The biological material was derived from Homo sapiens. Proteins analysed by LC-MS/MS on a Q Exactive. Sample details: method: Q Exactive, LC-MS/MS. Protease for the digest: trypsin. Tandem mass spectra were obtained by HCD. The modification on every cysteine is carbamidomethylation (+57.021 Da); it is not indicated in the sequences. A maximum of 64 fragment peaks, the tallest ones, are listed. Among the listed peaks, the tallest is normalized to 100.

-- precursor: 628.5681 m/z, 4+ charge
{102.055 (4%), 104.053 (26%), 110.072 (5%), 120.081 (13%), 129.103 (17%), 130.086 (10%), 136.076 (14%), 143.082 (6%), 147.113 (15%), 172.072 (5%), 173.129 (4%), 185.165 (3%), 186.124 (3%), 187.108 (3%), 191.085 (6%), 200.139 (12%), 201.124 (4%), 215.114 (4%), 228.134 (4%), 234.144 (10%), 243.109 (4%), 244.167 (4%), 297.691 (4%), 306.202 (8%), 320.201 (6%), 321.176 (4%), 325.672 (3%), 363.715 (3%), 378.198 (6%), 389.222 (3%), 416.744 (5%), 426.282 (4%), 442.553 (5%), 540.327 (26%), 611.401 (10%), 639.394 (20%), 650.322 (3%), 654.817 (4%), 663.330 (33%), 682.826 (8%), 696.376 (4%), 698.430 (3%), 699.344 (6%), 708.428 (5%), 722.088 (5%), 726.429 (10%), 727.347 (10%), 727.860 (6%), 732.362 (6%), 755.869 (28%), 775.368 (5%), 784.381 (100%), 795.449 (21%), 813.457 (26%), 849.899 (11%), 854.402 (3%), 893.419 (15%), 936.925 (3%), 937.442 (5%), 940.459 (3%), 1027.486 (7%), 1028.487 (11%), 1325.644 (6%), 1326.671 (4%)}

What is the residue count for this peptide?
Number of residues: 25.

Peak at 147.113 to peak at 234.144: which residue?
Spacing 87.031 -> serine (S), residue mass 87.032.

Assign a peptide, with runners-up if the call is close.
GRLVNVSSMGGGAPMERLASYGSSK (99%)

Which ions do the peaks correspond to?
147.113: y_1+ +K, 234.144: y_2+ +S, 321.176: y_3+ +S, 378.198: y_4+ +G, 1325.644: y_12+, 663.330: y_12++, 442.553: y_12+++, 755.869: y_15++ +GGA, 784.381: y_16++ +G, 849.899: y_17++ +M, 893.419: y_18++ +S, 936.925: y_19++ +S, 426.282: b_4+, 540.327: b_5+ +N, 639.394: b_6+ +V, 320.201: b_6++, 726.429: b_7+ +S, 363.715: b_7++, 813.457: b_8+ +S, 129.103: y_1-H2O+, 130.086: y_1-NH3+, 654.817: y_12-NH3++, 775.368: y_16-H2O++, 795.449: b_8-H2O+, 611.401: a_6+, 698.430: a_7+, 172.072: int. GGG, 187.108: int. VS, 243.109: int. GGGA, 102.055: imm(E), 104.053: imm(M), 136.076: imm(Y)

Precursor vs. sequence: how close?
Calculated m/z 628.5665 implies an error of +2.5 ppm.